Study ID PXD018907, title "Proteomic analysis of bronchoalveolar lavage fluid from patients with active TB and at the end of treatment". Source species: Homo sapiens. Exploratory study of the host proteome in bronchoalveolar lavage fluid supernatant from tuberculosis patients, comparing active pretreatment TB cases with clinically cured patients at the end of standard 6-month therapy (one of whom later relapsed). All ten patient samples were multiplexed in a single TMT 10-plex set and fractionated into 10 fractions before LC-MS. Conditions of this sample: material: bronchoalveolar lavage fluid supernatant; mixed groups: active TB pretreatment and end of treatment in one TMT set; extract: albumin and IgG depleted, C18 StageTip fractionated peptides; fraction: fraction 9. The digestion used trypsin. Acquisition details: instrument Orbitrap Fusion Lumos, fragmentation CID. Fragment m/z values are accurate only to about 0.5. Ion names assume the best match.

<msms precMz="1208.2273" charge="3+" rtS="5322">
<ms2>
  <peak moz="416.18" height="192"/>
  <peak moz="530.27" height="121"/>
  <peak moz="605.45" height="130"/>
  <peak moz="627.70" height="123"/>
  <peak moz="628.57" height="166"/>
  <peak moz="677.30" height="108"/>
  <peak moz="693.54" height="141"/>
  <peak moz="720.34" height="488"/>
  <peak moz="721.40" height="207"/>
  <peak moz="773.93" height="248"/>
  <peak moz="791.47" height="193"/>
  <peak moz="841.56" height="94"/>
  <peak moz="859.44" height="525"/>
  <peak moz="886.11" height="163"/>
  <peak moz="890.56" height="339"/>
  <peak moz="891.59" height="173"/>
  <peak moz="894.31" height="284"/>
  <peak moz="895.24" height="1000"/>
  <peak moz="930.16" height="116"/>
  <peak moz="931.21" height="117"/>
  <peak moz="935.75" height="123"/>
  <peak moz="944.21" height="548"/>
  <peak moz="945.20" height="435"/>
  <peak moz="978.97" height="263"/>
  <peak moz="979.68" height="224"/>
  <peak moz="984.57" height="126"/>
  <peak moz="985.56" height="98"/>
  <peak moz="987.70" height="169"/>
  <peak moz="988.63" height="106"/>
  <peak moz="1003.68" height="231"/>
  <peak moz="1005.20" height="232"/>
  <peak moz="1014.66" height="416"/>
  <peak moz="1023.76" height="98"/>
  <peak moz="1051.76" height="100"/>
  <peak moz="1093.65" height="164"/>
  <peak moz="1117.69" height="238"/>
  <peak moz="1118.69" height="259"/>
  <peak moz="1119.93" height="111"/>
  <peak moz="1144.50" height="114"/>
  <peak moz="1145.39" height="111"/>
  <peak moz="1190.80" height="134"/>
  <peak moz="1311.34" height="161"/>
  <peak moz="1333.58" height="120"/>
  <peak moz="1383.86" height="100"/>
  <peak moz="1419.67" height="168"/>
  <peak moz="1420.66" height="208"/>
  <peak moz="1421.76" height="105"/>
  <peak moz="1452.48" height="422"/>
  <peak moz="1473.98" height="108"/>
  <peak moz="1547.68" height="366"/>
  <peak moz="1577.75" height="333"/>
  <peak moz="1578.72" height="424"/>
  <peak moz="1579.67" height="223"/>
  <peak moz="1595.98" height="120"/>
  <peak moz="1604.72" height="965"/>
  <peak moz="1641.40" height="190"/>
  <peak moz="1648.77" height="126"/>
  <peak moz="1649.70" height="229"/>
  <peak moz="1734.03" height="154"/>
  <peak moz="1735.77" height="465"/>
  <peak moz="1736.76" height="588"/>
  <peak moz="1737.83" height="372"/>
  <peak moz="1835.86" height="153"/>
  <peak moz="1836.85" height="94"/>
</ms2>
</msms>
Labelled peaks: y4 416.18, y5 +N 530.27, y6 +F 677.30, y9 +GSY 984.57, y10 +C(cam) 1144.50, y13 +SST 1419.67, y15 +GT 1577.75, y16 +A 1648.77, y17 +S 1735.77, y28^2 1452.48, b3 +(tmt)-IYV 605.45, b4 +D 720.34, b5 +A 791.47, b6 +V 890.56, b7 +I 1003.68, b8 +N(deam) 1118.69, b9^2 +H 628.57, b11^2 +MC(cam) 773.93, b13^2 +GN 859.44, b14^2 +A 895.24, b17^2 +VSA 1023.76, b26^2 1473.98, b27^2 +F 1547.68, b17-18^2 1014.66, b19-18^2 1093.65, b23-18^2 1311.34, b4 13C 721.40, b6 13C 891.59, y9 13C 985.56, y17 13C 1736.76
Match: (tmt)-IYVDAVIN(deam)HMC(cam)GNAVSAGTSSTC(cam)GSYFNPGSR [0.40]; else (tmt)-IYVDAVINHMC(cam)GN(deam)AVSAGTSSTC(cam)GSYFNPGSR [0.30]; else (tmt)-IYVDAVINHMC(cam)GNAVSAGTSSTC(cam)GSYFNPGSR picked at isotope +1 [0.20]